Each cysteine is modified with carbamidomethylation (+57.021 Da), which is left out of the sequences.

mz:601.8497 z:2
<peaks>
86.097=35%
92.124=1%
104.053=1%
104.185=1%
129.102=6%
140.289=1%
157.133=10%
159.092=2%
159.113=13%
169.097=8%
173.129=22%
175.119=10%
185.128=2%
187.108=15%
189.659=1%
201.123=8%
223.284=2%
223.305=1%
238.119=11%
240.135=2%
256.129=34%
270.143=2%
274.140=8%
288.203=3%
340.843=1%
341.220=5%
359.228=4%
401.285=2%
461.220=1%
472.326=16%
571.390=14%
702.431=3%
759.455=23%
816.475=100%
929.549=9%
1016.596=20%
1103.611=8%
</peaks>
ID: VSSLGGMVALLR - 0.99
Modified residues: none; Backbone bonds with an ion: 11 of 11; Protein: Protein pelota homolog (pelA, A0A060HN38); Order not shown by the fragments: none
Peaks accounted for:
86.097,immonium L/I
104.053,immonium M
157.133,int. AL-CO
159.113,a2
169.097,b2-H2O
173.129,int. SL-CO
175.119,y1
185.128,int. AL
187.108,b2
201.123,int. SL
256.129,b3-H2O
274.140,b3
288.203,y2
401.285,y3
472.326,y4
571.390,y5
702.431,y6
759.455,y7
816.475,y8
929.549,y9
1016.596,y10
1103.611,y11

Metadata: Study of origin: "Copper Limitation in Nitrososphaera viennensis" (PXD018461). Sample: Nitrososphaera viennensis EN76. Conditions of this sample: strain: EN76; material: cells; treatment: copper limitation (TETA chelator); time: 13 days; extract: TRIzol protein extract. The digesting enzyme was trypsin. Instrument | Q Exactive Plus. Note that fragments of known charge are reported as if singly charged.